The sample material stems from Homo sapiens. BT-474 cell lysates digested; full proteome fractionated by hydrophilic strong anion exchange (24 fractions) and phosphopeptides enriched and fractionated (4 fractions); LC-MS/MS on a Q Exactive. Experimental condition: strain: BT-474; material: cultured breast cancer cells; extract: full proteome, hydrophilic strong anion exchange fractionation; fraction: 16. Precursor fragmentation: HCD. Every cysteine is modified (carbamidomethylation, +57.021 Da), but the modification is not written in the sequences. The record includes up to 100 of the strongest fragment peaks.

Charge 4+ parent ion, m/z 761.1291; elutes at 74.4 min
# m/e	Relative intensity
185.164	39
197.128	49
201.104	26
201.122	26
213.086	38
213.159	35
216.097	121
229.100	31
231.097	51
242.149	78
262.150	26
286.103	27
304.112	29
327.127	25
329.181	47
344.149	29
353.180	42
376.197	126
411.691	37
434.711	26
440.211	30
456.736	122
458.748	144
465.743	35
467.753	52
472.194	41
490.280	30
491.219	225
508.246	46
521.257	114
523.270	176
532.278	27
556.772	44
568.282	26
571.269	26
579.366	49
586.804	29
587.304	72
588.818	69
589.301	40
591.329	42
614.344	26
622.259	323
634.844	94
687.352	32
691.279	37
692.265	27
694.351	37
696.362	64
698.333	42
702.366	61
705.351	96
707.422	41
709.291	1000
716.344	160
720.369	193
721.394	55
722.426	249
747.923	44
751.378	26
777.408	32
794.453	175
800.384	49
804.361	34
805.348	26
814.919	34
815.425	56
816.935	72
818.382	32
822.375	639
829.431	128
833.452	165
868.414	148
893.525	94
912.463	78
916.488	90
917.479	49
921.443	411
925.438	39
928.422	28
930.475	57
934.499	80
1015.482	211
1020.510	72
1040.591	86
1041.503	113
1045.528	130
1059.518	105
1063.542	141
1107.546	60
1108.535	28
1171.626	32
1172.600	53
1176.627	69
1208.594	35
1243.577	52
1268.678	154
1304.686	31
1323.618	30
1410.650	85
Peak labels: 262.150 -> y2 +SR, 376.197 -> y3 +N, 491.219 -> y4 +D, 622.259 -> y5 +M, 709.291 -> y6 +S, 822.375 -> y7 +L, 411.691 -> y7++, 921.443 -> y8 +V, 1020.510 -> y9 +V, 1107.546 -> y10 +S, 1208.594 -> y11 +T, 1323.618 -> y12 +D, 1410.650 -> y13 +S, 691.279 -> y6-H2O, 692.265 -> y6-NH3, 804.361 -> y7-H2O, 805.348 -> y7-NH3, 925.438 -> y17-NH3++, 286.103 -> int. SDT-H2O, 304.112 -> int. SDT, 329.181 -> int. LQS
Candidate: LYEEEIRELQSQISDTSVVLSMDNSR (prob. 0.90)
Modified residues: none
Theoretical neutral mass: 3040.4659 Da
Bond coverage: 12 of 25
From protein: Keratin, type II cytoskeletal 8 (KRT8, P05787)
Protein positions: 227-252
Species: Homo sapiens
Order not fixed by the main ion series: L1-I13, S25-R26